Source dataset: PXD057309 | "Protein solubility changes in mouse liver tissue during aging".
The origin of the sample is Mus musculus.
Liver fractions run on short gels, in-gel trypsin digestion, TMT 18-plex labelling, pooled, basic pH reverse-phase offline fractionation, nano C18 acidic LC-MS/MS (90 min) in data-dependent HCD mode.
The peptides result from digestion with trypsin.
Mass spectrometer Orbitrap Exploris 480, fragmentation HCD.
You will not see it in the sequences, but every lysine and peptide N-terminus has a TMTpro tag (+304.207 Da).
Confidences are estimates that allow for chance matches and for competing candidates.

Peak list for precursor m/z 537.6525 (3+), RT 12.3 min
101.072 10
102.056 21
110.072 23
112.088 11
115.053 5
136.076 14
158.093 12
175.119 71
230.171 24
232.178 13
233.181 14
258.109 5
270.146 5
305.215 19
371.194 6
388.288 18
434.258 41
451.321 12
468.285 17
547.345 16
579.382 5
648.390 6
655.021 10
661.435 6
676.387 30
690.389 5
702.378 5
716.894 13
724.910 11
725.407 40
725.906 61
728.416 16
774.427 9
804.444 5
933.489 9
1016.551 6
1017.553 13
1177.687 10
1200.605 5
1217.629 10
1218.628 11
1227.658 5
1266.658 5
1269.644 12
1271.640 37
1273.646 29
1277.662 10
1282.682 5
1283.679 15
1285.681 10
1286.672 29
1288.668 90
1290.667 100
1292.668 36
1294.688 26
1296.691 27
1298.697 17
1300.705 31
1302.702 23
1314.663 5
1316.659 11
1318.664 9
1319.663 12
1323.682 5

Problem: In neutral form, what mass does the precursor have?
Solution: Evaluating 3 × (m/z − 1.00728) gives 1609.936 Da.

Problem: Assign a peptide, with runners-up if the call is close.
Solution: {"ELEQEAKR": 0.99}

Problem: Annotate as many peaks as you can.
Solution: y1 = 175.119 | b1 = 434.258 | b3 = 676.387 | E immonium = 102.056 | whole tag = 305.215 | y5++ = 468.285 | b2 = 547.345 | y1-NH3 = 158.093 | R-NH3 immonium = 112.088 | y7 = 1177.687 | Q immonium = 101.072 | b5 = 933.489 | y3-NH3 = 661.435 | a3 = 648.390 | b4 = 804.444